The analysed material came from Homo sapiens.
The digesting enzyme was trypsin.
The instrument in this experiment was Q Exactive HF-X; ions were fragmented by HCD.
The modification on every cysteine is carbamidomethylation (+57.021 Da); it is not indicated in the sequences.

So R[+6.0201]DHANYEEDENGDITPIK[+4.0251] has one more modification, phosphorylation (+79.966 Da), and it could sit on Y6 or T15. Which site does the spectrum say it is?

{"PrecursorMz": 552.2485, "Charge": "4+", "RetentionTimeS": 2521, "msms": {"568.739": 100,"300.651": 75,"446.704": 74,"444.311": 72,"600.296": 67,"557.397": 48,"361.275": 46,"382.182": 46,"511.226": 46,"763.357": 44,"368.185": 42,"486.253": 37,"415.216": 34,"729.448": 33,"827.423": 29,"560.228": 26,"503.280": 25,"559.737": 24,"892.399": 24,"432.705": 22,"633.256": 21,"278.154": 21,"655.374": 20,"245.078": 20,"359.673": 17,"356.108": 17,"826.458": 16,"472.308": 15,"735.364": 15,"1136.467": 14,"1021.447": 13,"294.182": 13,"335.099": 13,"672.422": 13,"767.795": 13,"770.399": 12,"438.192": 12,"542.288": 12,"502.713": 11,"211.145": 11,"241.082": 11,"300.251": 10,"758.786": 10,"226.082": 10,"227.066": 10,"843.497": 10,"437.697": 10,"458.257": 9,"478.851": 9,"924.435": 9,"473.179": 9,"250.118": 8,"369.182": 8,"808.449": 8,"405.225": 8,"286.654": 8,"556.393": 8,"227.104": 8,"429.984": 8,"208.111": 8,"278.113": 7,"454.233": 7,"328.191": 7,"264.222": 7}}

b6++ at 382.182, b7++ at 446.704 and b9++ at 568.739 can be explained by T15 but not by Y6. The peptide is R[+6.0201]DHANYEEDENGDIT[+79.9663]PIK[+4.0251]; the site is T15.

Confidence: 0.99
Peak labels:
208.111: b3++
211.145: internal PI
227.066: internal ED-H2O
245.078: internal ED
250.118: internal NY-CO
264.222: y2+
278.113: internal NY
278.154: b2+
300.651: b5++
328.191: y5++
361.275: y3+
382.182: b6++
415.216: b3+
437.697: b7-H2O++
438.192: b7-NH3++
444.311: y4-H3PO4+
446.704: b7++
458.257: a4+
486.253: b4+
502.713: b8-NH3++
511.226: b8++
542.288: y4+
557.397: y5-H3PO4+
559.737: b9-H2O++
560.228: b9-NH3++
568.739: b9++
600.296: b5+
633.256: b10++
655.374: y5+
672.422: y6-H3PO4+
729.448: y7-H3PO4+
735.364: a6+
763.357: b6+
767.795: b13-NH3++
770.399: y6+
827.423: y7+
843.497: y8-H3PO4+
892.399: b7+
924.435: y8-NH3+
1021.447: b8+
1136.467: b9+